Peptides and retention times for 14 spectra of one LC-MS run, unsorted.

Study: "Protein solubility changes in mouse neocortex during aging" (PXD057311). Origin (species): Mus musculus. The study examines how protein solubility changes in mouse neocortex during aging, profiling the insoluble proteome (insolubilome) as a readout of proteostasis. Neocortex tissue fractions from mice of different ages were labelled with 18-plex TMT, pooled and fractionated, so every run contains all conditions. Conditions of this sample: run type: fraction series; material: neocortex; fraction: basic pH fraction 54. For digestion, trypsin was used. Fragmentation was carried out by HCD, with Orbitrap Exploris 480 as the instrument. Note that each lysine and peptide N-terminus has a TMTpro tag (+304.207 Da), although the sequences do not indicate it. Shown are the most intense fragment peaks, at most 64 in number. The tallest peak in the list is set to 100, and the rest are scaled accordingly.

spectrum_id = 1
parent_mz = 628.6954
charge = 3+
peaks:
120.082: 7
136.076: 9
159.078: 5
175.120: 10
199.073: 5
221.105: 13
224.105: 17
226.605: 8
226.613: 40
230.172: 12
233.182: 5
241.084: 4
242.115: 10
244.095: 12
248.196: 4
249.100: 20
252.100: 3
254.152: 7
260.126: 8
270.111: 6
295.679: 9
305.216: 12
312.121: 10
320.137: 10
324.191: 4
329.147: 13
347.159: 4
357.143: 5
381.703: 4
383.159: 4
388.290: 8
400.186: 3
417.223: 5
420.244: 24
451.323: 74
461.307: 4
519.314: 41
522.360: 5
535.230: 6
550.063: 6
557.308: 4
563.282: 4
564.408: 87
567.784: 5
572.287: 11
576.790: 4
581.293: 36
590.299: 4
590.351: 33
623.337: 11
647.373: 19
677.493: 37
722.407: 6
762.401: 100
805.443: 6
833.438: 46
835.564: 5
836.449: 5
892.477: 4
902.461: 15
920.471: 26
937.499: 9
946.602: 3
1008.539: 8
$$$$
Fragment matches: 451.32 y1, 564.41 y2, 677.49 y3, 835.56 y5, 420.24 b1, 519.31 b2, 590.35 b3, 647.37 b4, 762.40 b5, 833.44 b6, 920.47 b7, 946.60 y6-18, 902.46 b7-18, 805.44 a6, 892.48 a7, 159.08 internal AS, 244.10 internal AGD, 305.22 intact tag
Putative peptide: DVAGDASESALLK
Assignment confidence: confident
Recorded at 63.5 min

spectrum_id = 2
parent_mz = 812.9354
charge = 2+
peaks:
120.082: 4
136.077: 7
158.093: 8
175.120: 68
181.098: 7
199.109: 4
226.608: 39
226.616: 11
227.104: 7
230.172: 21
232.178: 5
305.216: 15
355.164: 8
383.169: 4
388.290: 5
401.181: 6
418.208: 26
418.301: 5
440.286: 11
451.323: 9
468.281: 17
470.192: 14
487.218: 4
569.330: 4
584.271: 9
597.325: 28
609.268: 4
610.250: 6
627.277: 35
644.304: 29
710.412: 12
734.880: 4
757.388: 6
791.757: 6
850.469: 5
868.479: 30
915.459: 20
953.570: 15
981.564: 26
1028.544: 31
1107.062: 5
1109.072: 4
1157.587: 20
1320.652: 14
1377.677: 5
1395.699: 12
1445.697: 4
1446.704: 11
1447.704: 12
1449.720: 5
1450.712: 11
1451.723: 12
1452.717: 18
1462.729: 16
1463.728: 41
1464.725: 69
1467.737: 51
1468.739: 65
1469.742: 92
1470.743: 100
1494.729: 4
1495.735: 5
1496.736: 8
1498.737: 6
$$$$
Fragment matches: 175.12 y1, 418.21 y3, 644.30 y5, 757.39 y6, 915.46 y8, 1028.54 y9, 1157.59 y10, 468.28 b1, 597.33 b2, 710.41 b3, 868.48 b5, 981.56 b6, 158.09 y1-17, 401.18 y3-17, 627.28 y5-17, 850.47 b5-18, 440.29 a1, 569.33 a2, 953.57 a6, 355.16 internal PEQ, 470.19 internal PEQD, 136.08 imm. Y, 305.22 intact tag
Putative peptide: YELTGLPEQDR
Assignment confidence: confident
Recorded at 81.7 min

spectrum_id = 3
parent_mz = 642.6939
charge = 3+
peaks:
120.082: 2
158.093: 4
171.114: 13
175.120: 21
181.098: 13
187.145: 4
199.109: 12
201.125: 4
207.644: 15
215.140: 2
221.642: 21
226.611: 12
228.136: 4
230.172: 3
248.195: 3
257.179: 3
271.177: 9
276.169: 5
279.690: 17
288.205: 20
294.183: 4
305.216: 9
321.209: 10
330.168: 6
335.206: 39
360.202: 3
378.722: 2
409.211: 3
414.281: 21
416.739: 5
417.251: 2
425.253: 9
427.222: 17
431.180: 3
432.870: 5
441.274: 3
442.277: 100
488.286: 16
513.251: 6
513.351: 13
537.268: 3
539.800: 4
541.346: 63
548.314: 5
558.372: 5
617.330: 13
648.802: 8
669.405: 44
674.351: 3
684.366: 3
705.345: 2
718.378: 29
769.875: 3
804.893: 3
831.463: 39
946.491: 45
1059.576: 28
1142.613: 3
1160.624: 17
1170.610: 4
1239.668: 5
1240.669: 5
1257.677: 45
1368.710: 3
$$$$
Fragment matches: 175.12 y1, 288.21 y2, 417.25 y3, 488.29 y4, 617.33 y5, 718.38 y6, 831.46 y7, 946.49 y8, 1059.58 y9, 1160.62 y10, 1257.68 y11, 442.28 b1, 221.64 b1^2, 541.35 b2, 271.18 b2^2, 669.41 b3, 335.21 b3^2, 548.31 b7^2, 158.09 y1-17, 1142.61 y10-18, 1239.67 y11-18, 1368.71 y12-17, 684.37 y12-18^2, 425.25 b5-18^2, 539.80 b7-17^2, 414.28 a1, 513.35 a2, 171.11 internal PT-28, 181.10 internal PT-18, 187.15 internal TL-28, 199.11 internal PT, 215.14 internal TL, 228.14 internal VQ, 330.17 internal TLD, 427.22 internal PTLD, 431.18 internal TEAE, 305.22 intact tag, 1240.67 y11-18 13C
Putative peptide: HVQPTLDLTEAELR
Assignment confidence: confident
Recorded at 87.0 min

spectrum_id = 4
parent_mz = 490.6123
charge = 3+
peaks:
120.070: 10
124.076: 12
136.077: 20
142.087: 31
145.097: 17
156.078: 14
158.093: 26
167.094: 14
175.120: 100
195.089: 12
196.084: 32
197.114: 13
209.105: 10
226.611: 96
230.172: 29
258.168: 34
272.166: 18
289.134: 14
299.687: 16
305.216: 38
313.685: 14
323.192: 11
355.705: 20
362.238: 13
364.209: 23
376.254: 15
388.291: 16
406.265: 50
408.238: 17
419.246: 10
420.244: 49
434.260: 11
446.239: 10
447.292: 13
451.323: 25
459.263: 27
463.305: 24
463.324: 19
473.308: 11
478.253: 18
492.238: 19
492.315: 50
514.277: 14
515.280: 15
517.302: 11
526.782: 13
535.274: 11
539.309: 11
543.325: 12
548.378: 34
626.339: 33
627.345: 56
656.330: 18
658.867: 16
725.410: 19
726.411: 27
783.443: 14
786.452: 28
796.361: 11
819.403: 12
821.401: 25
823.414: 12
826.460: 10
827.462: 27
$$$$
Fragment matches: 175.12 y1, 539.31 y5, 626.34 y6, 725.41 y7, 826.46 y8, 406.27 b1, 543.33 b2, 272.17 b2^2, 158.09 y1-17, 313.69 b3-18^2, 364.21 b4-18^2, 305.22 intact tag
Putative peptide: THTTVSGVAHR
Assignment confidence: confident
Recorded at 11.3 min

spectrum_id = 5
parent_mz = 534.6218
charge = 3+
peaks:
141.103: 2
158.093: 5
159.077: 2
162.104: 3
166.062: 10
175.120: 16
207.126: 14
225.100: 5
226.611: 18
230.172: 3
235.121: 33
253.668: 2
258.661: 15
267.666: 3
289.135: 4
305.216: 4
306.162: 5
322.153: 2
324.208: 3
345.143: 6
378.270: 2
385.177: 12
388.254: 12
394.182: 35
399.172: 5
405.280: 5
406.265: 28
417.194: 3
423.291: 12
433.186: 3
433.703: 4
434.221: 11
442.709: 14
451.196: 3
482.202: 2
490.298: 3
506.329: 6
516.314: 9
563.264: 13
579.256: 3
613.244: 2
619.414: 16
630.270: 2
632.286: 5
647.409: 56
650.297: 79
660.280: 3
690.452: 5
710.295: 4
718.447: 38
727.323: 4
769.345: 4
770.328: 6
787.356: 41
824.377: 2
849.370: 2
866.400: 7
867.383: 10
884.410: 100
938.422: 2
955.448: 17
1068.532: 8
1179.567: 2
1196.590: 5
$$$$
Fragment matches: 175.12 y1, 306.16 y2, 434.22 y3, 563.26 y4, 650.30 y5, 787.36 y6, 394.18 y6^2, 884.41 y7, 442.71 y7^2, 955.45 y8, 1068.53 y9, 1196.59 y10, 406.27 b1, 647.41 b3, 718.45 b4, 158.09 y1-17, 289.14 y2-17, 417.19 y3-17, 632.29 y5-18, 769.35 y6-18, 770.33 y6-17, 385.18 y6-18^2, 866.40 y7-18, 867.38 y7-17, 433.70 y7-18^2, 938.42 y8-17, 1179.57 y10-17, 516.31 b2-18, 378.27 a1, 506.33 a2, 619.41 a3, 690.45 a4, 207.13 internal PH-28, 225.10 internal HS, 235.12 internal PH, 322.15 internal PHS, 345.14 internal SEQ, 451.20 internal PHSE, 482.20 internal HSEQ, 579.26 internal PHSEQ, 710.30 internal PHSEQM, 305.22 intact tag
Putative peptide: TQLAPHSEQMR
Assignment confidence: confident
Recorded at 23.9 min

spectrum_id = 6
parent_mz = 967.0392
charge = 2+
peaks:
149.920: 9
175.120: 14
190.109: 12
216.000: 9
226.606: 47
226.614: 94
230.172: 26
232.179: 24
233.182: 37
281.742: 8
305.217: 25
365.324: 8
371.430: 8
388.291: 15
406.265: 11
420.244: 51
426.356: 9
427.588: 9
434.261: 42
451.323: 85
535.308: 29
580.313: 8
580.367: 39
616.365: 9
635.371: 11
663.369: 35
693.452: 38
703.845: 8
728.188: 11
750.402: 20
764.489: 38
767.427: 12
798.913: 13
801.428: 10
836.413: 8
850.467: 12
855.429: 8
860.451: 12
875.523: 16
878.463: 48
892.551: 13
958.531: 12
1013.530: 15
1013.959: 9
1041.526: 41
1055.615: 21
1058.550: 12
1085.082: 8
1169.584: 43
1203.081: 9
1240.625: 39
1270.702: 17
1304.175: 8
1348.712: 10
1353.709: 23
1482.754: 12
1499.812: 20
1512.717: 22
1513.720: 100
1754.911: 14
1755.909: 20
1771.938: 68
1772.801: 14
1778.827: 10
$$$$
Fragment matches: 451.32 y1, 580.37 y2, 693.45 y3, 764.49 y4, 892.55 y5, 1055.62 y6, 1270.70 y8, 1499.81 y10, 434.26 b1, 535.31 b2, 663.37 b3, 750.40 b4, 878.46 b5, 1041.53 b6, 1169.58 b7, 1240.63 b8, 1353.71 b9, 1482.75 b10, 875.52 y5-17, 860.45 b5-18, 406.27 a1, 635.37 a3, 850.47 a5, 1013.53 a6, 958.53 p-17^2, 305.22 intact tag
Putative peptide: ETQSQYQALEK
Assignment confidence: confident
Recorded at 62.1 min

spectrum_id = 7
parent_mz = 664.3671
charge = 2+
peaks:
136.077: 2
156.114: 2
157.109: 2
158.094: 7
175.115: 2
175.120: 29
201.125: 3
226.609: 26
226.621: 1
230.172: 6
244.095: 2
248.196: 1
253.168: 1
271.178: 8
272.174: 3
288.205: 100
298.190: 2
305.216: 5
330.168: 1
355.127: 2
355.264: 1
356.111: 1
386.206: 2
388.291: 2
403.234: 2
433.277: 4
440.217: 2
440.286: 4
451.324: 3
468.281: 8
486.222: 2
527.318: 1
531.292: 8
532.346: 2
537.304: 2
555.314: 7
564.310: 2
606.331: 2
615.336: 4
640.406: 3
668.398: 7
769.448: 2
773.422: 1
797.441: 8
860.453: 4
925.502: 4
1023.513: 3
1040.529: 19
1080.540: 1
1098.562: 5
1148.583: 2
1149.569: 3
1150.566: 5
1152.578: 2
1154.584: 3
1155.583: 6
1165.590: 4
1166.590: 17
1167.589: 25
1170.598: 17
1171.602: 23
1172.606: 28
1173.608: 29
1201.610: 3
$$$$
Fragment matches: 175.12 y1, 288.21 y2, 403.23 y3, 531.29 y4, 773.42 y6, 860.45 y7, 468.28 b1, 555.31 b2, 668.40 b3, 797.44 b4, 925.50 b5, 1040.53 b6, 157.11 y1-18, 158.09 y1-17, 271.18 y2-17, 386.21 y3-17, 537.30 b2-18, 440.29 a1, 527.32 a2, 640.41 a3, 769.45 a4, 201.13 internal SL, 244.10 internal QD, 330.17 internal SLE, 486.22 internal LEQD, 136.08 imm. Y, 305.22 intact tag
Putative peptide: YSLEQDIR
Assignment confidence: confident
Recorded at 66.2 min

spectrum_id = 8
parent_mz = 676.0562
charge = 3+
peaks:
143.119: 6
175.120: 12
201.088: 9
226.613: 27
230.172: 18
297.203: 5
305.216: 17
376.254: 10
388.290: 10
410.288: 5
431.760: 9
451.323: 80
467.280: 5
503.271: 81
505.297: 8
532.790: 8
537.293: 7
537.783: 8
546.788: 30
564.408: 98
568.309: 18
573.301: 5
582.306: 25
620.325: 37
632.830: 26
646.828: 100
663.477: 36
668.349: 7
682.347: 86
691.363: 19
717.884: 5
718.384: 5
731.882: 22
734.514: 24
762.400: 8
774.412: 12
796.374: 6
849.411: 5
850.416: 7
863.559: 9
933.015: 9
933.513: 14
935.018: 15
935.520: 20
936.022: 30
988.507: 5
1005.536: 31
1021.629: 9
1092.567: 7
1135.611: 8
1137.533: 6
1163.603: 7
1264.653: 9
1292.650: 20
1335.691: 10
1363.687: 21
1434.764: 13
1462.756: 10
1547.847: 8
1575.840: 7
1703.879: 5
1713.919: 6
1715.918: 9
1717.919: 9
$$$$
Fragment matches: 451.32 y1, 564.41 y2, 663.48 y3, 734.51 y4, 863.56 y5, 1021.63 y7, 1005.54 b6, 503.27 b6^2, 1092.57 b7, 546.79 b7^2, 1163.60 b8, 582.31 b8^2, 1292.65 b9, 646.83 b9^2, 1363.69 b10, 682.35 b10^2, 1462.76 b11, 731.88 b11^2, 1575.84 b12, 1547.85 y12-18, 774.41 b4-17, 988.51 b6-17, 537.78 b7-18^2, 573.30 b8-18^2, 1135.61 a8, 1264.65 a9, 1335.69 a10, 1434.76 a11, 201.09 internal AE, 305.22 intact tag
Putative peptide: RSENVDSAEAVLK
Assignment confidence: confident
Recorded at 61.4 min

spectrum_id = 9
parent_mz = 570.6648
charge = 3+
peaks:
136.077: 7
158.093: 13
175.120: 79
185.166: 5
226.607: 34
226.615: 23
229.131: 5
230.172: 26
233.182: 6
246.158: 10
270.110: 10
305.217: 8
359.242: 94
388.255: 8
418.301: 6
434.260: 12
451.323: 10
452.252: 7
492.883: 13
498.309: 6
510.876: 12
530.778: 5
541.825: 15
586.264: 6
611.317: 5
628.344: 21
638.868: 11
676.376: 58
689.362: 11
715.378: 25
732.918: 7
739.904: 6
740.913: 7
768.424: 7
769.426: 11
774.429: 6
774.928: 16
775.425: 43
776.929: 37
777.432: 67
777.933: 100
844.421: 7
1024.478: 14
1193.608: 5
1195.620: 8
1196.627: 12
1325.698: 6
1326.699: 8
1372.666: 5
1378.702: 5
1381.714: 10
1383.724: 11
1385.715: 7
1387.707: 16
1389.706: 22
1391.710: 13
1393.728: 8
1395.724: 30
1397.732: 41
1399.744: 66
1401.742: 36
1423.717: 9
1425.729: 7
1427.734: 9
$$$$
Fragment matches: 175.12 y1, 246.16 y2, 359.24 y3, 628.34 y6, 715.38 y7, 844.42 y8, 638.87 y9^2, 434.26 b1, 498.31 b3^2, 541.83 b4^2, 676.38 b7^2, 732.92 b8^2, 158.09 y1-17, 229.13 y2-17, 611.32 y6-17, 270.11 internal PGD, 305.22 intact tag
Putative peptide: EKESPGDLAR
Assignment confidence: confident
Recorded at 36.0 min

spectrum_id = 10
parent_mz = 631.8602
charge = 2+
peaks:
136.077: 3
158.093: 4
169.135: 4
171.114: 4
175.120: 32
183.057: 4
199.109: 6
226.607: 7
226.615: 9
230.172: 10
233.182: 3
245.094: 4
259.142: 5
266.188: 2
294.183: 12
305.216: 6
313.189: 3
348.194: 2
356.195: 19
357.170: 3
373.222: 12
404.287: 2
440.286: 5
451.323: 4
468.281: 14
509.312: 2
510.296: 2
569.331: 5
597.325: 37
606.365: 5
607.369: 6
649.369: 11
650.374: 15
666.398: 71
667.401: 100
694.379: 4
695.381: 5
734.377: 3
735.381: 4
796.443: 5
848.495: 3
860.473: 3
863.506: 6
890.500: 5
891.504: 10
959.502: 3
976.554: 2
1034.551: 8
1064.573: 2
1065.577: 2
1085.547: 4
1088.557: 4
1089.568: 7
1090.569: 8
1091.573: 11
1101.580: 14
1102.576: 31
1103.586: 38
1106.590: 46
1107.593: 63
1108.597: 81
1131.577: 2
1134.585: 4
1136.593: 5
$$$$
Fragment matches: 175.12 y1, 373.22 y3, 666.40 y6, 468.28 b1, 597.33 b2, 694.38 b3, 890.50 b5, 158.09 y1-17, 259.14 y2-17, 356.20 y3-17, 649.37 y6-17, 440.29 a1, 569.33 a2, 294.18 internal PPV, 136.08 imm. Y, 305.22 intact tag
Putative peptide: YEPPVPTR
Assignment confidence: confident
Recorded at 53.4 min

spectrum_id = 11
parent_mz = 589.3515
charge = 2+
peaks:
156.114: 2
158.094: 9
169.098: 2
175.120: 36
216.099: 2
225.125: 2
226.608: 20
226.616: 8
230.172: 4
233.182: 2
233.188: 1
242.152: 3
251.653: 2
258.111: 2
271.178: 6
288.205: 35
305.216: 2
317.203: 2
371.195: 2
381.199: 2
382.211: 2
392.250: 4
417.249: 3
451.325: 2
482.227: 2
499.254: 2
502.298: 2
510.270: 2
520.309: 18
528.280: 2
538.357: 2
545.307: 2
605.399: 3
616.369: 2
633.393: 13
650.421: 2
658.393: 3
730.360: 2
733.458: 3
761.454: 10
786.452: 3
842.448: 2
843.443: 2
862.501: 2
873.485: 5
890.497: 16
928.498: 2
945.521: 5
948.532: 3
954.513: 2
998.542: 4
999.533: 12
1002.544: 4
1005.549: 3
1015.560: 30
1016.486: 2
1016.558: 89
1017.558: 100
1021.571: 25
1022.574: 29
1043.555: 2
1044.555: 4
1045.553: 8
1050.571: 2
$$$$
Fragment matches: 175.12 y1, 288.21 y2, 417.25 y3, 545.31 y4, 658.39 y5, 786.45 y6, 392.25 b1, 520.31 b2, 633.39 b3, 761.45 b4, 890.50 b5, 158.09 y1-17, 271.18 y2-17, 528.28 y4-17, 502.30 b2-18, 616.37 b3-17, 605.40 a3, 733.46 a4, 862.50 a5, 371.20 internal LQE, 499.25 internal QLQE, 305.22 intact tag
Putative peptide: SQLQELR
Assignment confidence: confident
Recorded at 42.0 min

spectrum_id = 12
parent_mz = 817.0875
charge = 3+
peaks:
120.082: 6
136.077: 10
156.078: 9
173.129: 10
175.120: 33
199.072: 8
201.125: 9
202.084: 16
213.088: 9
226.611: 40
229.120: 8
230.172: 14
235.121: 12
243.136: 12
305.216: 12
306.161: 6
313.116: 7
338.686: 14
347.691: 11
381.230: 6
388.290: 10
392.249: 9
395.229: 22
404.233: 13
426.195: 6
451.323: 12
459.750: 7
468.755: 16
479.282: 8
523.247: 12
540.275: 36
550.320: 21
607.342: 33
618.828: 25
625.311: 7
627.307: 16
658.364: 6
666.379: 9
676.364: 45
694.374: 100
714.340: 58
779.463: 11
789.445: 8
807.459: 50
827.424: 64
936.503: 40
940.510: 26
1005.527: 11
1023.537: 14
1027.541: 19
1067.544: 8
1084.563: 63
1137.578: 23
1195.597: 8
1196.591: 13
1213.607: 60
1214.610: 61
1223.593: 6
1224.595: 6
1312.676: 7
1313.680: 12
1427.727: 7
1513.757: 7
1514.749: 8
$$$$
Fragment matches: 175.12 y1, 306.16 y2, 540.28 y4, 627.31 y5, 714.34 y6, 827.42 y7, 940.51 y8, 1027.54 y9, 1084.56 y10, 1213.61 y11, 1312.68 y12, 1513.76 y14, 392.25 b1, 479.28 b2, 550.32 b3, 607.34 b4, 694.37 b5, 807.46 b6, 936.50 b7, 1023.54 b8, 1137.58 b9, 426.20 y3-17, 523.25 y4-17, 1067.54 y10-17, 1195.60 y11-18, 1196.59 y11-17, 676.36 b5-18, 789.45 b6-18, 1005.53 b8-18, 666.38 a5, 779.46 a6, 173.13 internal SL-28, 201.13 internal SL, 202.08 internal SN, 229.12 internal VE, 235.12 internal PH, 243.14 internal LE, 305.22 intact tag, 1214.61 y11 13C, 1514.75 y14 13C
Putative peptide: SSAGSLESNVEGSIISSPHMR
Assignment confidence: confident
Recorded at 88.6 min

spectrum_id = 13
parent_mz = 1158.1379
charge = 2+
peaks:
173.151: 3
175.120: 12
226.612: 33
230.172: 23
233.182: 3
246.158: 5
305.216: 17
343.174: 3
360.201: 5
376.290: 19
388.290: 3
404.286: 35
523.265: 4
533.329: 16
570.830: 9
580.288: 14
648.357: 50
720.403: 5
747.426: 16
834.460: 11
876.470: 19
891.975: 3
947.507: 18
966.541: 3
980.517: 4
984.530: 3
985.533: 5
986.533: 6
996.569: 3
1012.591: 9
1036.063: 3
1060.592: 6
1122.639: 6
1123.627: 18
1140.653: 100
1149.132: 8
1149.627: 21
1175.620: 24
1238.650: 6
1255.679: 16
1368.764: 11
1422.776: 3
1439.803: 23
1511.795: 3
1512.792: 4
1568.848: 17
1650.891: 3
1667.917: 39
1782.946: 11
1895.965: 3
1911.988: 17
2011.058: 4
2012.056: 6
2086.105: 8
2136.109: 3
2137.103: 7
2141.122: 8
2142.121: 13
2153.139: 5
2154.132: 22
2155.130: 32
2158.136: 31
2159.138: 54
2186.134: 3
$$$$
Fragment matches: 175.12 y1, 246.16 y2, 360.20 y3, 523.27 y4, 580.29 y5, 1012.59 y6, 1140.65 y7, 570.83 y7^2, 1255.68 y8, 1368.76 y9, 1439.80 y10, 720.40 y10^2, 1568.85 y11, 1667.92 y12, 834.46 y12^2, 1782.95 y13, 891.98 y13^2, 1911.99 y14, 404.29 b1, 533.33 b2, 648.36 b3, 747.43 b4, 876.47 b5, 947.51 b6, 1060.59 b7, 1175.62 b8, 343.17 y3-17, 1123.63 y7-17, 1238.65 y8-17, 1422.78 y10-17, 1650.89 y12-17, 376.29 a1, 1149.13 p-18^2, 1149.63 p-17^2, 305.22 intact tag
Putative peptide: VEDVEALDQKGYNAR
Assignment confidence: confident
Recorded at 85.6 min

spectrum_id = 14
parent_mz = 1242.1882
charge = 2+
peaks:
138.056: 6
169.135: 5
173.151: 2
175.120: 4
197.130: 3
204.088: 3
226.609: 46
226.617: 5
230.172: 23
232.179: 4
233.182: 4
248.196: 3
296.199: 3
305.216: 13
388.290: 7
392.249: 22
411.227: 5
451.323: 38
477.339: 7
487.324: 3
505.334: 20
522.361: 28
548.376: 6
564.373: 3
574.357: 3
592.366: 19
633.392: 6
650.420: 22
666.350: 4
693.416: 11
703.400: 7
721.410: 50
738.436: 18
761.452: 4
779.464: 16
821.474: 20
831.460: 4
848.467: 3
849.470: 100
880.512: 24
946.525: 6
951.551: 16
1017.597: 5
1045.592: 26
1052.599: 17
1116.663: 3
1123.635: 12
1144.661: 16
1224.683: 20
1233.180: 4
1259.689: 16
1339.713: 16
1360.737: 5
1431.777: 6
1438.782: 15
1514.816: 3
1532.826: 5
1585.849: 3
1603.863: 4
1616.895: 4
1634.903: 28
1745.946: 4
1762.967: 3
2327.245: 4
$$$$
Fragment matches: 451.32 y1, 522.36 y2, 650.42 y3, 779.46 y4, 880.51 y5, 951.55 y6, 1052.60 y7, 1123.64 y8, 1224.68 y9, 1339.71 y10, 1438.78 y11, 1634.90 y13, 1762.97 y14, 392.25 b1, 505.33 b2, 592.37 b3, 721.41 b4, 849.47 b5, 946.53 b6, 1045.59 b7, 1144.66 b8, 1259.69 b9, 1360.74 b10, 1431.78 b11, 1532.83 b12, 1603.86 b13, 633.39 y3-17, 761.45 y4-18, 1616.90 y13-18, 1745.95 y14-17, 487.32 b2-18, 574.36 b3-18, 703.40 b4-18, 831.46 b5-18, 1514.82 b12-18, 1585.85 b13-18, 477.34 a2, 564.37 a3, 693.42 a4, 821.47 a5, 1017.60 a7, 1116.66 a8, 1233.18 p-18^2, 169.14 internal PV-28, 197.13 internal PV, 296.20 internal PVV, 411.23 internal PVVD, 305.22 intact tag
Putative peptide: SLSEQPVVDTATATEQAK
Assignment confidence: confident
Recorded at 88.5 min